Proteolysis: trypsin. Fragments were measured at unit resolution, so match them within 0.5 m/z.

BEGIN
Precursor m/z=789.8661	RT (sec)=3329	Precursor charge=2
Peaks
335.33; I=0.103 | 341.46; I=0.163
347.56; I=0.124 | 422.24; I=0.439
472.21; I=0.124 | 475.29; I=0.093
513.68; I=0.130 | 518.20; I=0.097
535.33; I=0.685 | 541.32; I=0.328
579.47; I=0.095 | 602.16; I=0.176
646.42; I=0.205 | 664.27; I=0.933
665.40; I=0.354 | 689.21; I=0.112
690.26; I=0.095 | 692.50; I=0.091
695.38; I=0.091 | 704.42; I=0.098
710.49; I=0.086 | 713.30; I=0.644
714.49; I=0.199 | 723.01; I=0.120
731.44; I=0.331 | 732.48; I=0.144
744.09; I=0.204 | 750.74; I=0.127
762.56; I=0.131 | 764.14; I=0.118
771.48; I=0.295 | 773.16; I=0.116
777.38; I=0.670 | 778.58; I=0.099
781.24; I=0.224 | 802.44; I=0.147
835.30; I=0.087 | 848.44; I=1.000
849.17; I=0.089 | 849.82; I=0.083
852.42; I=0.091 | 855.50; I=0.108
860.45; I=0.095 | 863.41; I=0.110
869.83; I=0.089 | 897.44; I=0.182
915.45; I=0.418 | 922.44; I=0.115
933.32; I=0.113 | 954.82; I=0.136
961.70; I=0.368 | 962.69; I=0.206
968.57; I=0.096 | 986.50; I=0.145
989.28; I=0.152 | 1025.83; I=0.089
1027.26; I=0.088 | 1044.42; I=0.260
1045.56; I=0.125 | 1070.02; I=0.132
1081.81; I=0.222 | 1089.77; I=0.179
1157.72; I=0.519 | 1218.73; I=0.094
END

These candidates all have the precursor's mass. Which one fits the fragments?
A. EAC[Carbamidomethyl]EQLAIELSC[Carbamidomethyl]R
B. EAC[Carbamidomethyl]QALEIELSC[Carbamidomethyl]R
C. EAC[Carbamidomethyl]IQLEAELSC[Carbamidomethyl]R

The answer is A.

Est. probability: 0.99
Ion assignments:
ion	m/z
y7+	848.44
y5+	664.27
y4+	535.33
y6+	777.38
b6-H2O+	713.30
b10+	1157.72
y3+	422.24
b8+	915.45
y8+	961.70
y5+ M+1	665.40
b6+	731.44
b9+	1044.42
prec-H2O++	781.24
y8+ M+1	962.69
y5-H2O+	646.42
b6-H2O+ M+1	714.49
b8-H2O+	897.44
y9+	1089.77
b7+	802.44
b6+ M+1	732.48
b9+ M+1	1045.56
b4-H2O+	472.21
y2+	335.33
y4-NH3+	518.20
y10+	1218.73